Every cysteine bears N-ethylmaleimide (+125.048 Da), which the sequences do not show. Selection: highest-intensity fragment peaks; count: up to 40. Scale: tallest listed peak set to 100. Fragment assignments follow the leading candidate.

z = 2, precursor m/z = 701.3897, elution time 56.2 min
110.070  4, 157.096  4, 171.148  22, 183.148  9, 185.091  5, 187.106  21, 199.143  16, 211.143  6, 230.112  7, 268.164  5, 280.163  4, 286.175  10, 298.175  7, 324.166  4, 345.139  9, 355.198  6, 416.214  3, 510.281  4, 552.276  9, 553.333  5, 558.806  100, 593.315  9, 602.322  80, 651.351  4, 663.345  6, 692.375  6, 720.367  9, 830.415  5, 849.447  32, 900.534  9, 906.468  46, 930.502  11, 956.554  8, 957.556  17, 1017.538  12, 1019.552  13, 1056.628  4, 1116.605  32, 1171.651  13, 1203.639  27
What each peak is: 558.806 = y11(2+), 602.322 = y12(2+), 906.468 = y9, 1116.605 = y11, 849.447 = y8, 1203.639 = y12, 171.148 = a2, 187.106 = y2, 199.143 = b2, 1019.552 = y10, 286.175 = b3, 593.315 = y12-H2O(2+), 552.276 = y5, 183.148 = internal PL-CO, 298.175 = internal SPL, 211.143 = internal PL, 663.345 = internal PTVVEH, 355.198 = internal SPLG, 185.091 = internal SP, 553.333 = b6, 268.164 = b3-H2O, 324.166 = y3, 510.281 = y10(2+), 280.163 = internal SPL-H2O, 157.096 = internal SP-CO, 651.351 = y6, 110.070 = imm. H
Top candidate: VVSPLGPTVVEHPA
Reliability: 0.99
Modified residues: none
Monoisotopic mass: 1400.7664 Da
Mass error: -1.1 ppm
Cleavages seen: 9 of 13
Observed mass: 1400.765 Da
Residues the ladder does not order: P7-T8, V10-E11, P13-A14

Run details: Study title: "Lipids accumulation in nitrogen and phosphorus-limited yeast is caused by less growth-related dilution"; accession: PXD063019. The study covers Yarrowia lipolytica and Rhodotorula toruloides. Experimental condition: strain: IFO0880; material: cells; method: label-free data-dependent acquisition, Orbitrap Fusion Lumos. Digested with trypsin. Method used for fragmentation: HCD.